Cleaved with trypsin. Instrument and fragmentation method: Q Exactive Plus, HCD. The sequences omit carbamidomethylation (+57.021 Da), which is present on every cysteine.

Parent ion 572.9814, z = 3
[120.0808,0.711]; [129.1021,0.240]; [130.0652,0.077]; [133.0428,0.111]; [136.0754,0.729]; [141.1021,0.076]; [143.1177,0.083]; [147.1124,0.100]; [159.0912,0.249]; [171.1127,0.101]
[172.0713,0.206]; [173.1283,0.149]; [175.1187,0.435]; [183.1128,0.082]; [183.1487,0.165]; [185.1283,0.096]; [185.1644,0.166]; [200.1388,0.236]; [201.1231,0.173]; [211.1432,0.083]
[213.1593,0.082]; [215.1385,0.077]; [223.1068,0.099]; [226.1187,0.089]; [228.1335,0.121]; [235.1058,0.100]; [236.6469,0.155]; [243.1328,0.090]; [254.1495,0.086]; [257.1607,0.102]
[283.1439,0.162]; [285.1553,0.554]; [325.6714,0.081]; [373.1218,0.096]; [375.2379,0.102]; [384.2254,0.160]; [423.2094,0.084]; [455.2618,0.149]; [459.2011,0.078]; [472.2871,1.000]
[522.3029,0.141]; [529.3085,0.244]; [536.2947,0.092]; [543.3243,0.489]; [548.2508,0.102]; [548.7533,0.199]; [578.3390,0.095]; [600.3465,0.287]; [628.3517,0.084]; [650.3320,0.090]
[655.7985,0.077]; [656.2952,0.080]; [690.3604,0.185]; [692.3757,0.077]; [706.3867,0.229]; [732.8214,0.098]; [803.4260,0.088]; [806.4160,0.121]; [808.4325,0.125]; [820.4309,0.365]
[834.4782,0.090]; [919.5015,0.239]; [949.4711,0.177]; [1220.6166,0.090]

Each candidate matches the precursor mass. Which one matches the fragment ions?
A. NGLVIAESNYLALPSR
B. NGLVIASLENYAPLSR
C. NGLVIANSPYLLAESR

NGLVIASLENYAPLSR, listed as B. Looking at matched b and y ions, we get 8 for A, 12 for B and 5 for C.

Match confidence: 99%
Explained peaks: Y immonium 136.0754; GL-CO internal 143.1177; GL internal 171.1127; b2 172.0713; SL-CO internal 173.1283; y1 175.1187; SL-H2O internal 183.1128; PL-CO internal 183.1487; IA internal 185.1283; LV-CO internal 185.1644; SL internal 201.1231; PL internal 211.1432; LV internal 213.1593; LE-CO internal 215.1385; y4-NH3^2+ 228.1335; YA internal 235.1058; y4^2+ 236.6469; LE internal 243.1328; a3 257.1607; b3 285.1553; y3 375.2379; b4 384.2254; y4-NH3 455.2618; y4 472.2871; y5 543.3243; y6 706.3867; y7 820.4309; y8 949.4711; y11 1220.6166